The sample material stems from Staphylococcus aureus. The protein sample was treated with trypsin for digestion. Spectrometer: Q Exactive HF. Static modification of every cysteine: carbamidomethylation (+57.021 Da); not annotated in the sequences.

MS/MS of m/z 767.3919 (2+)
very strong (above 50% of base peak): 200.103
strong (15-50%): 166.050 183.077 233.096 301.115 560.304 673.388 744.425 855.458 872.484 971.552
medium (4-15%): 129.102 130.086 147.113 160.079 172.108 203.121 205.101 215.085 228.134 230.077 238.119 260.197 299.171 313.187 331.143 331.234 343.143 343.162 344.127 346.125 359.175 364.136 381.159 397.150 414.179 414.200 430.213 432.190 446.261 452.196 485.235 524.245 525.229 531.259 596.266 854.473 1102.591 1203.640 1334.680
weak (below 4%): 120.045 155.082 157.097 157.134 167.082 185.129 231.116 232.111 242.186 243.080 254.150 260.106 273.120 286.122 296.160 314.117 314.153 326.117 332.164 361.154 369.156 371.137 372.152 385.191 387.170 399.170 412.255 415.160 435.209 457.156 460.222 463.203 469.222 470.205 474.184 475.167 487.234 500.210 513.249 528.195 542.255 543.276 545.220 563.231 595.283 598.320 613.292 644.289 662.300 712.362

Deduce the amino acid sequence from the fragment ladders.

Precursor m/z = 767.3919, charge = 2+, neutral mass = 1532.769 Da.

Reading from the C-terminal end, the y series starts at water plus a proton (19.018):
y1 147.113: +128.095 = K
y2 260.197: +113.084 = L/I
y3 331.234: +71.037 = A
y4 446.261: +115.027 = D
y5 560.304: +114.043 = N
y6 673.388: +113.084 = L/I
y7 744.425: +71.037 = A
y8 872.484: +128.059 = Q
y9 971.552: +99.068 = V
y10 1102.591: +131.039 = M
y11 1203.640: +101.049 = T
y12 1334.680: +131.040 = M
MH+ minus the last y ion: 199.10 = possibly A + Q (order not shown)

b series from the N-terminal end, starting value H+ (1.007):
b2 200.103: +199.096 = possibly A + Q (order not shown)
b3 331.143: +131.040 = M
b4 432.190: +101.047 = T
b5 563.231: +131.041 = M
b6 662.300: +99.069 = V

Putting the steps together: [gap 199.096]MTMVQALNDALK. This is not a full sequence. L is written for L/I.

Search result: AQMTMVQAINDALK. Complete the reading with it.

199.096 Da is AQ, whose residues add up to 199.096.
The whole peptide comes to 1532.769 Da, against 1532.769 measured.

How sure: 0.99
Fragment assignments: 129.102 y1-H2O, 130.086 y1-NH3, 147.113 y1, 157.134 int(AI-CO), 172.108 a2, 183.077 b2-NH3, 185.129 int(AI), 200.103 b2, 203.121 int(MV-CO), 205.101 int(MT-CO), 215.085 int(MT-H2O), 228.134 int(VQ), 230.077 int(ND), 231.116 int(MV), 232.111 int(QM-CO), 233.096 int(MT), 242.186 y2-H2O, 260.106 int(QM), 260.197 y2, 299.171 int(VQA), 301.115 int(NDA), 313.187 int(QAI), 314.117 b3-NH3, 314.153 int(TMV-H2O), 331.143 b3, 331.234 y3, 332.164 int(TMV), 343.143 int(QMT-H2O), 343.162 int(IND), 346.125 int(MTM-H2O), 359.175 int(MVQ), 361.154 int(QMT), 364.136 int(MTM), 412.255 int(VQAI), 414.179 b4-H2O, 414.200 int(AIND), 415.160 b4-NH3, 430.213 int(MVQA), 432.190 b4, 446.261 y4, 460.222 int(TMVQ), 463.203 int(MTMV), 543.276 y5-NH3, 545.220 b5-H2O, 560.304 y5, 563.231 b5, 644.289 b6-H2O, 662.300 b6, 673.388 y6, 744.425 y7, 854.473 y8-H2O, 855.458 y8-NH3, 872.484 y8, 971.552 y9, 1102.591 y10, 1203.640 y11, 1334.680 y12